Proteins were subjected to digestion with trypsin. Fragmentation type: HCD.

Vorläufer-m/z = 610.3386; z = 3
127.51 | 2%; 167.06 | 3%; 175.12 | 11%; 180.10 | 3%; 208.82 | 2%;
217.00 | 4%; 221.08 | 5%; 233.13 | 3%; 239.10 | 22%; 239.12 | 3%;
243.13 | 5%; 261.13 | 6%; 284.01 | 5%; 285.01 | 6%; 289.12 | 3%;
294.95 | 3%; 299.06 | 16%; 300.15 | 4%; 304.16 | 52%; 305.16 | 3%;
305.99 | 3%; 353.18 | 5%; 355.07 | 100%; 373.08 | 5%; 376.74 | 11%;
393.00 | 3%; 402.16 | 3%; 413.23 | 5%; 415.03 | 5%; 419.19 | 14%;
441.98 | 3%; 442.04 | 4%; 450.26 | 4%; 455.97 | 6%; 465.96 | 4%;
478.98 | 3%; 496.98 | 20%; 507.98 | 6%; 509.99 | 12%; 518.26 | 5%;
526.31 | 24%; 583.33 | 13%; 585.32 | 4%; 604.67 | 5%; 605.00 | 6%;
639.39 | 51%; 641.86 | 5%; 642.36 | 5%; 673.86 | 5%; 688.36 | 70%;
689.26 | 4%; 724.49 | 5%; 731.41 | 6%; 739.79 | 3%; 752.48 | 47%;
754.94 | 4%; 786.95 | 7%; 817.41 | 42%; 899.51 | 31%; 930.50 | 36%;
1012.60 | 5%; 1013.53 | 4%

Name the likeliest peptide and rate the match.
RQQLLLM[+15.9949]LEGLVDER (firm, 99%)

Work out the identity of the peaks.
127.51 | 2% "?"; 167.06 | 3% "?"; 175.12 | 11% "y1"; 180.10 | 3% "?"; 208.82 | 2% "?";
217.00 | 4% "?"; 221.08 | 5% "?"; 233.13 | 3% "internal LM[+15.9949]-CO"; 239.10 | 22% "?"; 239.12 | 3% "?";
243.13 | 5% "internal LE"; 261.13 | 6% "internal LM[+15.9949]"; 284.01 | 5% "?"; 285.01 | 6% "?"; 289.12 | 3% "?";
294.95 | 3% "?"; 299.06 | 16% "?"; 300.15 | 4% "internal LEG"; 304.16 | 52% "y2"; 305.16 | 3% "?";
305.99 | 3% "?"; 353.18 | 5% "?"; 355.07 | 100% "?"; 373.08 | 5% "?"; 376.74 | 11% "b6 2+";
393.00 | 3% "?"; 402.16 | 3% "y3-NH3"; 413.23 | 5% "b3"; 415.03 | 5% "?"; 419.19 | 14% "y3";
441.98 | 3% "?"; 442.04 | 4% "?"; 450.26 | 4% "b7 2+"; 455.97 | 6% "?"; 465.96 | 4% "?";
478.98 | 3% "?"; 496.98 | 20% "?"; 507.98 | 6% "?"; 509.99 | 12% "?"; 518.26 | 5% "y4";
526.31 | 24% "b4"; 583.33 | 13% "?"; 585.32 | 4% "?"; 604.67 | 5% "prec-NH3 3+"; 605.00 | 6% "?";
639.39 | 51% "b5"; 641.86 | 5% "?"; 642.36 | 5% "?"; 673.86 | 5% "?"; 688.36 | 70% "y6";
689.26 | 4% "?"; 724.49 | 5% "a6"; 731.41 | 6% "?"; 739.79 | 3% "?"; 752.48 | 47% "b6";
754.94 | 4% "?"; 786.95 | 7% "?"; 817.41 | 42% "y7"; 899.51 | 31% "b7"; 930.50 | 36% "y8";
1012.60 | 5% "b8"; 1013.53 | 4% "y9-CH4SO"